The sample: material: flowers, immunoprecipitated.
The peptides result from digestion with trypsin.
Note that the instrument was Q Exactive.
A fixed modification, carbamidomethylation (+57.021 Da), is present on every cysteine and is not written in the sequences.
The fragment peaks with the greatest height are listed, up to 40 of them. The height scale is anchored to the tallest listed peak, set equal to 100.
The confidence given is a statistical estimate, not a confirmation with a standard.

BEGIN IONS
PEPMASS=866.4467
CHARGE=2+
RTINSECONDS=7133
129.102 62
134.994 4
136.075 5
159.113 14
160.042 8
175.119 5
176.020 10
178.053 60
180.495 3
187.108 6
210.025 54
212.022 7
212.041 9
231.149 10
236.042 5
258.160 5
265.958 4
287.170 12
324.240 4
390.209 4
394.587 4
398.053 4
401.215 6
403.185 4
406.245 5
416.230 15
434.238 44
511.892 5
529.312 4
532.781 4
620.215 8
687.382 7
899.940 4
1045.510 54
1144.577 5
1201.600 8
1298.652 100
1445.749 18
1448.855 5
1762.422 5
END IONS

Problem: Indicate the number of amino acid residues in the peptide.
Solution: 15 residues.

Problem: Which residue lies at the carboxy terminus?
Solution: R, that is, arginine.

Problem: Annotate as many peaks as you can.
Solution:
m/z 136.075: imm(Y)
m/z 175.119: y1
m/z 287.170: b3
m/z 390.209: y3
m/z 401.215: int(FPGV)
m/z 406.245: a4
m/z 416.230: b4-H2O
m/z 434.238: b4
m/z 687.382: b7
m/z 1045.510: y8
m/z 1144.577: y9
m/z 1201.600: y10
m/z 1298.652: y11

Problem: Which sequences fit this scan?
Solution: SAKFPGVPYTFFSQR (99%)

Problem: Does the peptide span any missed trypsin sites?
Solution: 1 (after K3).